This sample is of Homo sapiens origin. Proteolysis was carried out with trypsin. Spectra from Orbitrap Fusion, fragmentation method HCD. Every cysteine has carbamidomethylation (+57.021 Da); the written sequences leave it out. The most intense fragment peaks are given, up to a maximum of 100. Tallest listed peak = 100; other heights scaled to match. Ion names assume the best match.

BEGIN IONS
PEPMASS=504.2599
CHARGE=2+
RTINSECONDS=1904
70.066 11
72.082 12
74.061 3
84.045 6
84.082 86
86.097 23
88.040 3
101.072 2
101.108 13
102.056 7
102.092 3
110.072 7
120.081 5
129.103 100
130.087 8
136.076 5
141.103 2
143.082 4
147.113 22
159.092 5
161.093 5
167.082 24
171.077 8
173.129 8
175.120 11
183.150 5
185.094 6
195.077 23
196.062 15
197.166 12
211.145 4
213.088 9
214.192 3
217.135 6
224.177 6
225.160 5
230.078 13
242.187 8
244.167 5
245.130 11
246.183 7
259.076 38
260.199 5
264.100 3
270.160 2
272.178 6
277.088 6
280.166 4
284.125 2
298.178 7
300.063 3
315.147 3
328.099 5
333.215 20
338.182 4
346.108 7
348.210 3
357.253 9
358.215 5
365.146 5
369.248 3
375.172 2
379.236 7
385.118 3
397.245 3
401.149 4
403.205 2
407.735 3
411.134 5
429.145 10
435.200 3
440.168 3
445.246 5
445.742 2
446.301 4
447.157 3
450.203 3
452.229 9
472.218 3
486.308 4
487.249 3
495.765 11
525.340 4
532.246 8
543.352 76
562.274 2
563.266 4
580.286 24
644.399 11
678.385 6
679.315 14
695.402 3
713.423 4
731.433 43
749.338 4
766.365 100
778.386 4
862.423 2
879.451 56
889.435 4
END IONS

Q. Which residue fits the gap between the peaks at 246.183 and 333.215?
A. Taking the difference yields 87.032, in agreement with serine (S), residue mass 87.032.

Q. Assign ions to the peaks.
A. 147.113 [y1] | 246.183 [y2] | 333.215 [y3] | 446.301 [y4] | 543.352 [y5] | 272.178 [y5^2+] | 644.399 [y6] | 731.433 [y7] | 277.088 [b2] | 129.103 [y1-H2O] | 130.087 [y1-NH3] | 525.340 [y5-H2O] | 713.423 [y7-H2O] | 213.088 [b2-CH4SO] | 259.076 [b2-H2O] | 346.108 [b3-H2O] | 447.157 [b4-H2O] | 102.056 [a1] | 280.166 [int. PLS-H2O] | 298.178 [int. PLS] | 397.245 [int. PLSV] | 70.066 [immonium P] | 72.082 [immonium V] | 74.061 [immonium T] | 84.045 [immonium E-H2O] | 84.082 [immonium K-NH3] | 86.097 [immonium L/I] | 101.108 [immonium K]

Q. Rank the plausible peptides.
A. EM[+15.9949]STPLSVK
Chance of being right: 99%

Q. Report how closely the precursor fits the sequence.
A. Against the calculated m/z of 504.2575, the error is +4.7 ppm.